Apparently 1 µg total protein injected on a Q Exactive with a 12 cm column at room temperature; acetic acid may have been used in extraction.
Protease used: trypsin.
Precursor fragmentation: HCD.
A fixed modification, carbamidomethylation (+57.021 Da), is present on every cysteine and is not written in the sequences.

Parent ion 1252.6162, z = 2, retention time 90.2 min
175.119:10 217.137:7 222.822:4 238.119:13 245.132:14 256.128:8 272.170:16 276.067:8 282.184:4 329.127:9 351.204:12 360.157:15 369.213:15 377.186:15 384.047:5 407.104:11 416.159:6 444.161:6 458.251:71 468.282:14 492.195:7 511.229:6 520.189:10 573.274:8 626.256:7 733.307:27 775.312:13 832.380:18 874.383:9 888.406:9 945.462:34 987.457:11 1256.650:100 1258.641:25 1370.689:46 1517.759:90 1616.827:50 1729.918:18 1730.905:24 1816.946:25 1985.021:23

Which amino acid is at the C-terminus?
Arginine [R].

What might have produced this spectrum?
IMDCPASLVFNPTILVCDWPR (99%)

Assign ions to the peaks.
| m/z | ion |
|---|---|
| 175.119 | y_1 |
| 272.170 | y_2 |
| 458.251 | y_3 |
| 573.274 | y_4 |
| 733.307 | y_5 |
| 832.380 | y_6 |
| 945.462 | y_7 |
| 1256.650 | y_10 |
| 1370.689 | y_11 |
| 1517.759 | y_12 |
| 1616.827 | y_13 |
| 1729.918 | y_14 |
| 1816.946 | y_15 |
| 1985.021 | y_17 |
| 245.132 | b_2 |
| 360.157 | b_3 |
| 520.189 | b_4 |
| 775.312 | b_7 |
| 888.406 | b_8 |
| 987.457 | b_9 |
| 217.137 | a_2 |
| 492.195 | a_4 |
| 238.119 | int PAS-H2O |
| 256.128 | int PAS |
| 276.067 | int DC |
| 329.127 | int CPA |
| 369.213 | int PASL |
| 407.104 | int MDC |
| 416.159 | int CPAS |
| 468.282 | int PASLV |

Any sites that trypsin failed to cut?
Missed sites: 0.

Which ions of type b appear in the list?
b2, b3, b4, b7, b8 and b9.